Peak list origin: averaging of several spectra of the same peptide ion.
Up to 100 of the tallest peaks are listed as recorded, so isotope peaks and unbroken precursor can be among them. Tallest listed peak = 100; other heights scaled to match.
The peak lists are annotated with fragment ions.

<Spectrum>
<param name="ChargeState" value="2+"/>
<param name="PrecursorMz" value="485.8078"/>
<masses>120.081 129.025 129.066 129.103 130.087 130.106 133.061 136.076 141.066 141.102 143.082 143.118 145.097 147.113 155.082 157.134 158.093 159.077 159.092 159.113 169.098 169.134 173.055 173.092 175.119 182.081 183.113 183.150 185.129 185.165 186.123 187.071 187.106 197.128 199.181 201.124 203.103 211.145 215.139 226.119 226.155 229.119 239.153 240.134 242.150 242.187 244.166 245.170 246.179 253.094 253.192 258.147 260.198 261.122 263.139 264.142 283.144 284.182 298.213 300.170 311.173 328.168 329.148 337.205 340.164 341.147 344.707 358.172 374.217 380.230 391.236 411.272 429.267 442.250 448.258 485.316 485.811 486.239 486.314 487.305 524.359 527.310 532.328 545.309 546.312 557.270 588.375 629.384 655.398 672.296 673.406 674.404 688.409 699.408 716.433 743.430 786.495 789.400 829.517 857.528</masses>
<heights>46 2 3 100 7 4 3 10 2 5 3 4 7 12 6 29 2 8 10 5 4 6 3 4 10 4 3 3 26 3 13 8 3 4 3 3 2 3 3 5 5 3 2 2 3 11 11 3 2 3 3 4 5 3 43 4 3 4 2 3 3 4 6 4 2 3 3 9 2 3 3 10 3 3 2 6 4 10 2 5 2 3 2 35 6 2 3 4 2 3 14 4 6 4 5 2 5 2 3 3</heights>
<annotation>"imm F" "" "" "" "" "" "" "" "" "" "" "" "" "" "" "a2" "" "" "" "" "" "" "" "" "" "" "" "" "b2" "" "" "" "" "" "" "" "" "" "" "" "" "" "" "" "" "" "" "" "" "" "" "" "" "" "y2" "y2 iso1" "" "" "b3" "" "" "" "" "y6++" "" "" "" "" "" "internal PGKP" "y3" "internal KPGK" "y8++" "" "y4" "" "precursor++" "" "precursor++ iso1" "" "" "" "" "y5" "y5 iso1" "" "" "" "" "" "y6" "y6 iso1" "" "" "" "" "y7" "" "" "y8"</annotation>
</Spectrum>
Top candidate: LAIKPGKPF
Posterior probability: 99%
Modified residues: none; Calculated mass: 969.6011 Da; Matched intensity: 35%; Cleavages seen: 7 of 8; Source protein: Molybdopterin molybdenumtransferase (moeA, P12281); Residues: 276-284; Organism: Escherichia coli; Order not shown by the fragments: P8-F9

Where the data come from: The sample under study is from Escherichia coli. Precursor fragmentation: HCD.